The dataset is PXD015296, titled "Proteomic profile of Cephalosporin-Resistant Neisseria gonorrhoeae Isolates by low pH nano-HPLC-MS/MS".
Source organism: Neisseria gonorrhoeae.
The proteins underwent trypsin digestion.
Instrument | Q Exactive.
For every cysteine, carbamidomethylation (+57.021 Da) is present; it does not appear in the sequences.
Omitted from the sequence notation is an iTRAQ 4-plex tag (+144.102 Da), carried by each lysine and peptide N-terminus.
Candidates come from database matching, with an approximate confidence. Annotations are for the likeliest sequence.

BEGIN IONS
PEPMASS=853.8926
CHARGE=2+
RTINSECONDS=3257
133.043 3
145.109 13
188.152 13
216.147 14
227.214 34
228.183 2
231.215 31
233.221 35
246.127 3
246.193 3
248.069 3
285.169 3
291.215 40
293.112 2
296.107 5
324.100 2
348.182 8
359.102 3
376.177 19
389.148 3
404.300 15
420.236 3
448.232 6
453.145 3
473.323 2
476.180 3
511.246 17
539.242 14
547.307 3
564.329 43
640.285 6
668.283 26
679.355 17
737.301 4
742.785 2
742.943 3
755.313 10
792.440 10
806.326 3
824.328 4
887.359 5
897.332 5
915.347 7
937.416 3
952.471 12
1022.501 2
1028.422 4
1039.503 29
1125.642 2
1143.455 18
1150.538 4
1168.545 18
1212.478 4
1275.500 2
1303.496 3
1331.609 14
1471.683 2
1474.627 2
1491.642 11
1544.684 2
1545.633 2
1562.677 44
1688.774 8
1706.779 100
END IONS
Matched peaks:
133.043,imm. C(cam)
145.109,tag ion
188.152,a1
216.147,b1
248.069,int. SC
291.215,y1
293.112,int. YE
296.107,int. CY-CO
324.100,int. CY
348.182,a2
376.177,b2
389.148,int. CLD
404.300,y2
453.145,int. CYE
476.180,int. SCLD
511.246,a3
539.242,b3
547.307,y3-NH3
564.329,y3
640.285,a4
668.283,b4
679.355,y4
737.301,b5-H2O
755.313,b5
792.440,y5
897.332,b6-H2O
915.347,b6
952.471,y6
1028.422,b7
1039.503,y7
1143.455,b8
1150.538,y8-H2O
1168.545,y8
1275.500,a9
1303.496,b9
1331.609,y9
1491.642,y10
1706.779,parent
Peptide candidates:
  ACYESCLDCIK: high, 99%
Calculated monoisotopic mass: 1705.7717 Da | Mass error: -0.6 ppm | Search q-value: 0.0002 | Observed mass: 1705.771 Da | Stretches of unproven order: none